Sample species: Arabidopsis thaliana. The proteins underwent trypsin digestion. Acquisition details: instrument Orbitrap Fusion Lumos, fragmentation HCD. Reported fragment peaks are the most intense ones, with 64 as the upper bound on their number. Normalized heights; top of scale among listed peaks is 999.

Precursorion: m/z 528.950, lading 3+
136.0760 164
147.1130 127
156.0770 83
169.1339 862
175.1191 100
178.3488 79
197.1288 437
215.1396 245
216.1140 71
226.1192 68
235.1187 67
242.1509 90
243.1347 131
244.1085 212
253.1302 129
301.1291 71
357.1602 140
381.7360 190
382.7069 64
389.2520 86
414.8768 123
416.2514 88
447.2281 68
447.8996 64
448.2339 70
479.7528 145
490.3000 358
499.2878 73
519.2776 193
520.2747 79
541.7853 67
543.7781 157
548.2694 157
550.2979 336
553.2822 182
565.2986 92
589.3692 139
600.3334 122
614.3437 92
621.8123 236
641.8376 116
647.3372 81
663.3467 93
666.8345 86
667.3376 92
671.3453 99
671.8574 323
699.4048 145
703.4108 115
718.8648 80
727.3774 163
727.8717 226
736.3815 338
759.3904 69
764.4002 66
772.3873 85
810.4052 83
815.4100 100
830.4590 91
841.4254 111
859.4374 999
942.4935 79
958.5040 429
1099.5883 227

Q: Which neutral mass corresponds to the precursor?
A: 1583.828 Da; that is (m/z − 1.00728) times 3.

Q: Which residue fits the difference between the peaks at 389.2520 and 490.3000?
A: The two peaks differ by 101.0480; this matches threonine (T), residue mass 101.0477.

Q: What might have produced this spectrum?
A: {"IEDKPGNQNVTLTR": 0.99}

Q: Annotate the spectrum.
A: 175.1191 -> y1, 215.1396 -> a2, 235.1187 -> b4-NH3^2, 243.1347 -> b2, 389.2520 -> y3, 490.3000 -> y4, 541.7853 -> y10-NH3^2, 550.2979 -> y10^2, 565.2986 -> b5-H2O, 589.3692 -> y5, 614.3437 -> y11^2, 663.3467 -> y12-NH3^2, 671.8574 -> y12^2, 703.4108 -> y6, 727.3774 -> y13-H2O^2, 727.8717 -> y13-NH3^2, 736.3815 -> y13^2, 1099.5883 -> y10

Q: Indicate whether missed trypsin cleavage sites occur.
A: Missed sites: 0.

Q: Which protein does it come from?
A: Uncharacterized protein At2g39795, mitochondrial (At2g39795, Q8W487), residues 97 to 110; number of other genes with the same peptide: 3.

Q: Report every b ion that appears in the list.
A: b2.